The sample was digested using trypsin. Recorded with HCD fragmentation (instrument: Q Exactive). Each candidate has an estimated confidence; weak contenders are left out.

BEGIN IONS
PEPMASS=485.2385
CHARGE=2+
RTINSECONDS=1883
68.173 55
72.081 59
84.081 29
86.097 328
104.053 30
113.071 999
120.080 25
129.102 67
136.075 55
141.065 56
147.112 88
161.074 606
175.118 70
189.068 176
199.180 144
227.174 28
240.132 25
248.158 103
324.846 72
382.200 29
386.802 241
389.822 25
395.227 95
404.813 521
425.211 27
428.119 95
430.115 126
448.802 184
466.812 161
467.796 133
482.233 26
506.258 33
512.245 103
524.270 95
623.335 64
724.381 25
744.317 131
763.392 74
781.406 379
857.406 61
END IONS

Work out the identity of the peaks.
y1 +K	147.112
y2 +T	248.158
y3 +F	395.227
y4 +E	524.270
y5 +V	623.335
y6 +T	724.381
y7 +G	781.406
b2 +GM	189.068
y1-H2O	129.102
y4-H2O	506.258
y7-H2O	763.392
y7-H2O 2+	382.200
a2	161.074
immonium V	72.081
immonium K-NH3	84.081
immonium M	104.053
immonium F	120.080

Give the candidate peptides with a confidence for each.
GMGTVEFTK
Certainty: 99%

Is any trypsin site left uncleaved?
No missed cleavages.

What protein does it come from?
Serine/arginine (SR)-type shuttling mRNA binding protein GBP2 (GBP2, P25555), residues 162 to 170.

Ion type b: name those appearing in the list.
b2.

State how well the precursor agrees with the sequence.
That is an error of -1.3 ppm, since the calculated m/z is 485.2391.